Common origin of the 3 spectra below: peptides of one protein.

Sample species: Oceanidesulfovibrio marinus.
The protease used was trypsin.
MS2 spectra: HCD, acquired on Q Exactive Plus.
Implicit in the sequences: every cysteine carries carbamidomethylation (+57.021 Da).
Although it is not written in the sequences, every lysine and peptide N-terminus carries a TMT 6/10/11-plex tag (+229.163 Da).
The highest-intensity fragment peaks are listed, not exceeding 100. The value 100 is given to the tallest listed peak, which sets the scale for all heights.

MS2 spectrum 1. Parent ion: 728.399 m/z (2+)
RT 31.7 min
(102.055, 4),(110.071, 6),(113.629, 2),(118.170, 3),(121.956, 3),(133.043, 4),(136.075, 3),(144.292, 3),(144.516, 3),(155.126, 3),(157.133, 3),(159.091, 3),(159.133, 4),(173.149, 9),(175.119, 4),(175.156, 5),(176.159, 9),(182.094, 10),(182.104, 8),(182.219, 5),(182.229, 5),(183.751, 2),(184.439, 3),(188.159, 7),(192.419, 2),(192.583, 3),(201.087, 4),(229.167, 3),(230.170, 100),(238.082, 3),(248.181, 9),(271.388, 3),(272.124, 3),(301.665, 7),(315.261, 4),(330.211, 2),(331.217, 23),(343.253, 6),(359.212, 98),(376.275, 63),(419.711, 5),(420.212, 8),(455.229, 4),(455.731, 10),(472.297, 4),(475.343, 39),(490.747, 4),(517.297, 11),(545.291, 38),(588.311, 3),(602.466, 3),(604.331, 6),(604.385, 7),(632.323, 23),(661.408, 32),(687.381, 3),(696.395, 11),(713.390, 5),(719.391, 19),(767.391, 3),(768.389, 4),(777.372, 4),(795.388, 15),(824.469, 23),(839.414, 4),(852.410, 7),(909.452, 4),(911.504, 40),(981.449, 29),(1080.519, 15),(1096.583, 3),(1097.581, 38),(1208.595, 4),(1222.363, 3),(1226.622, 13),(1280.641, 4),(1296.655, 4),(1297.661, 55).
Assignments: 376.28 -> y1 +K; 475.34 -> y2 +V; 604.39 -> y3 +E; 661.41 -> y4 +G; 824.47 -> y5 +Y; 911.50 -> y6 +S; 1097.58 -> y7 +W; 359.21 -> b1 +E; 545.29 -> b2 +W; 632.32 -> b3 +S; 795.39 -> b4 +Y; 852.41 -> b5 +G; 981.45 -> b6 +E; 1080.52 -> b7 +V; 777.37 -> b4-H2O; 331.22 -> a1; 517.30 -> a2; 604.33 -> a3; 767.39 -> a4; 719.39 -> parent-H2O^2; 102.06 -> immonium E; 136.08 -> immonium Y; 159.09 -> immonium W; 230.17 -> whole tag
Proposed sequence: EWSYGEVK 99%

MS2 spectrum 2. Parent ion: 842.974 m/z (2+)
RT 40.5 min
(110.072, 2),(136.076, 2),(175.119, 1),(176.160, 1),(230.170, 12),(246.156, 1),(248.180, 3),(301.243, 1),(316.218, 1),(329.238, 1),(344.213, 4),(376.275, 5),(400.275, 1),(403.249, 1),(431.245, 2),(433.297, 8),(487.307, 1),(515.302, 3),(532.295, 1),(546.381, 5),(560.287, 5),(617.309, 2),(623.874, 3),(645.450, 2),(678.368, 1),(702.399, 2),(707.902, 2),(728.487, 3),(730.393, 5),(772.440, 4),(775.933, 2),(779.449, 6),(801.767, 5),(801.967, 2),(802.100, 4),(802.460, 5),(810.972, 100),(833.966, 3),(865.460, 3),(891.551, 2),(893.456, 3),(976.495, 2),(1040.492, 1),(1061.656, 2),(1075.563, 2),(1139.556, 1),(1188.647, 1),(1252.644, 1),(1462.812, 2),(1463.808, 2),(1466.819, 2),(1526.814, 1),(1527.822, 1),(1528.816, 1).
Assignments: 376.28 -> y1 +K; 433.30 -> y2 +G; 546.38 -> y3 +L; 645.45 -> y4 +V; 344.21 -> b1 +N; 431.25 -> b2 +S; 560.29 -> b3 +E; 617.31 -> b4 +G; 730.39 -> b5 +L; 893.46 -> b6 +Y; 1040.49 -> b7 +M[Oxidation]; 1139.56 -> b8 +V; 1252.64 -> b9 +L; 728.49 -> y5-CH4SO; 891.55 -> y6-CH4SO; 1061.66 -> y8-CH4SO; 976.50 -> b7-CH4SO; 1075.56 -> b8-CH4SO; 1188.65 -> b9-CH4SO; 316.22 -> a1; 403.25 -> a2; 532.30 -> a3; 702.40 -> a5; 865.46 -> a6; 810.97 -> parent-CH4SO^2; 833.97 -> parent-H2O^2; 136.08 -> immonium Y; 230.17 -> whole tag
Proposed sequence: NSEGLYM[Oxidation]VLGK 99%

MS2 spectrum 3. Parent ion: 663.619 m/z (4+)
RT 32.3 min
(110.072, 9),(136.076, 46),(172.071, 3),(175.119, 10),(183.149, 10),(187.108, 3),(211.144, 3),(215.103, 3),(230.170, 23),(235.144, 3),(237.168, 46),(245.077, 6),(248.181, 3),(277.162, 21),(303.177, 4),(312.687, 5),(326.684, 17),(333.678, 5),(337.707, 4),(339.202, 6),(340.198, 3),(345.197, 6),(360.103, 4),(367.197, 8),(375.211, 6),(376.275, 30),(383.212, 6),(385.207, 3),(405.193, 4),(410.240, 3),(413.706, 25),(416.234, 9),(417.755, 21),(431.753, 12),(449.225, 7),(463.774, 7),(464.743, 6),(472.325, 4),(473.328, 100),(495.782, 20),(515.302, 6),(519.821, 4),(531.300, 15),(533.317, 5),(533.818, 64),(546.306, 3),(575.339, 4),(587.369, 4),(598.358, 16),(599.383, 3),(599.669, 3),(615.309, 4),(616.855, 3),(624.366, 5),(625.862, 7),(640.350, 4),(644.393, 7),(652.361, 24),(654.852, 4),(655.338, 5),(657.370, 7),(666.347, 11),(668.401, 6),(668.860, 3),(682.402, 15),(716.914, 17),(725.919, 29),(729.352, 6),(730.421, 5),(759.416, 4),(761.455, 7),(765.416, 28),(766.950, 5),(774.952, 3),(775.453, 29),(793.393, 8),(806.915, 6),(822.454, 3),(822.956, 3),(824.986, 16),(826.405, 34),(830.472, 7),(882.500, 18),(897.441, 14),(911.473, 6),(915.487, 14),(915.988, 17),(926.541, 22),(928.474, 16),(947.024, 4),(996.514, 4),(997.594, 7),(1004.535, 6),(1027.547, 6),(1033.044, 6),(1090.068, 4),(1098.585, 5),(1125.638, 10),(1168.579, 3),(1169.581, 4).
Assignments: 376.28 -> y1 +K; 473.33 -> y2 +P; 237.17 -> y2^2; 587.37 -> y3 +N; 644.39 -> y4 +G; 759.42 -> y5 +D; 546.31 -> b3 +TTN; 533.82 -> b5^2 +YK; 625.86 -> b7^2 +PS; 682.40 -> b8^2 +I; 725.92 -> b9^2 +S; 775.45 -> b10^2 +V; 824.99 -> b11^2 +V; 882.50 -> b12^2 +D; 947.02 -> b13^2 +E; 1004.54 -> b14^2 +D; 1033.04 -> b15^2 +G; 1090.07 -> b16^2 +N; 616.86 -> b7-H2O^2; 716.91 -> b9-H2O^2; 172.07 -> int GN; 187.11 -> int SV; 215.10 -> int VD; 245.08 -> int DE; 360.10 -> int DED; 385.21 -> int PSIS; 136.08 -> immonium Y; 230.17 -> whole tag
Proposed sequence: TTNYKPSISVVDEDGNPK 99%

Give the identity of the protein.
DNA-directed RNA polymerase subunit beta' (rpoC, A0A6P1ZI03).

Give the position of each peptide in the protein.
EWSYGEVK (37-44), NSEGLYMVLGK (962-972), TTNYKPSISVVDEDGNPK (1060-1077).

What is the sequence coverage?
Coverage: 37 of 1384 residues, 3%.